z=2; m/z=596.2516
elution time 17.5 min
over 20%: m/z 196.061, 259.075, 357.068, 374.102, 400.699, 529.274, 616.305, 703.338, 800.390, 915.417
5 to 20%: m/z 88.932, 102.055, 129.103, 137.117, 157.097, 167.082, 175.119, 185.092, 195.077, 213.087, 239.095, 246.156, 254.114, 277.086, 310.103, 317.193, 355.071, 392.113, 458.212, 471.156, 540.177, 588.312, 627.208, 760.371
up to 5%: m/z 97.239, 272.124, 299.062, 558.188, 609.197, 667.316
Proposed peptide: EM(+15.99)DPSSPDAAR (firm)
Modified residues: oxidation on M2
Calculated monoisotopic mass: 1190.4874 Da
Share of listed intensity explained: 79%
Protein match: Xylulose kinase (Dmel\CG3534, Q9VEQ0)
Measured neutral mass: 1190.489 Da
Order taken from the database: E1-M2, P7-D8
Assignments: 175.119 y1+, 246.156 y2+, 317.193 y3+, 529.274 y5+, 616.305 y6+, 703.338 y7+, 800.390 y8+, 400.699 y8++, 915.417 y9+, 458.212 y9++, 277.086 b2+, 392.113 b3+, 213.087 b2-CH4SO+, 259.075 b2-H2O+, 374.102 b3-H2O+, 471.156 b4-H2O+, 558.188 b5-H2O+, 102.055 a1+, 157.097 int(PS-CO), 167.082 int(PS-H2O), 185.092 int(PS), 254.114 int(PSS-H2O), 272.124 int(PSS)

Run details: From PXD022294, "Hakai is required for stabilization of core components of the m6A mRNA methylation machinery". The sample was obtained from Drosophila melanogaster. Sample conditions: strain: S2R+; material: cells; silac mix: Hakai knockdown (heavy) vs lacZ control knockdown (light), forward. Digestion of the proteins employed trypsin. Precursors were fragmented using HCD; instrument: Q Exactive Plus.